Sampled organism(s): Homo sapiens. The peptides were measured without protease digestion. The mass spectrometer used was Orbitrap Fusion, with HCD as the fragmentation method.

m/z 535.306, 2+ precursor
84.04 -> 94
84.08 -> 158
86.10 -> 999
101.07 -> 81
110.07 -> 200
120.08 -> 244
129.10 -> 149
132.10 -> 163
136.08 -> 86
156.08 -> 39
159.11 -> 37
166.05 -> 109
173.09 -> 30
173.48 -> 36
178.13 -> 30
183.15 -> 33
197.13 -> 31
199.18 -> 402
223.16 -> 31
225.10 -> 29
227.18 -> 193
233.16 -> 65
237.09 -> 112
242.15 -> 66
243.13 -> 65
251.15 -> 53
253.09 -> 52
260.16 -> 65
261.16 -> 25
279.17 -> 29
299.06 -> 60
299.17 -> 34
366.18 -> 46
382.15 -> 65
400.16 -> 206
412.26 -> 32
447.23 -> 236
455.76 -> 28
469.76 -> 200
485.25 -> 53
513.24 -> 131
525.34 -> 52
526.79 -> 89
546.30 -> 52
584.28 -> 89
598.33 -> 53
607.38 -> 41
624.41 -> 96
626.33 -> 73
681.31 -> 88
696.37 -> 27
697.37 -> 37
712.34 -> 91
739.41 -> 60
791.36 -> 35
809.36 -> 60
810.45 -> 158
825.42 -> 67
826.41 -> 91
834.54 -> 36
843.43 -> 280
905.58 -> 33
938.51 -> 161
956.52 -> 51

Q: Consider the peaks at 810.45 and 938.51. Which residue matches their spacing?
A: The distance between the peaks is 128.06, which fits the residue mass of glutamine (Q), 128.06.

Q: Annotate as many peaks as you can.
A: 132.10 (y1 +L), 260.16 (y2 +Q), 696.37 (y6), 843.43 (y7 +F), 956.52 (y8 +L), 227.18 (b2 +LL), 626.33 (b5 +FDH), 739.41 (b6 +L), 810.45 (b7 +A), 938.51 (b8 +Q), 469.76 (b8++), 242.15 (y2-H2O), 243.13 (y2-NH3), 825.42 (y7-H2O), 826.41 (y7-NH3), 199.18 (a2), 598.33 (a5), 526.79 (precursor-NH3++), 223.16 (int. HL-CO), 225.10 (int. DH-CO), 233.16 (int. LF-CO), 251.15 (int. HL), 253.09 (int. DH), 261.16 (int. LF), 366.18 (int. DHL), 400.16 (int. FDH), 513.24 (int. LFDH), 84.04 (imm Q-NH3), 86.10 (imm L/I), 101.07 (imm Q), 110.07 (imm H), 120.08 (imm F)

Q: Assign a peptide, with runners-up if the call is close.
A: LLFDHLAQL, near certain
Probable co-eluting peptide: LLANIVPIAM(+15.99), 2+, precursor 535.82. Ions: 166.05 (y1), 237.09 (y2), 412.26 (b4), 447.23 (y4), 525.34 (b5), 546.30 (y5), 624.41 (b6), 834.54 (b8), 905.58 (b9)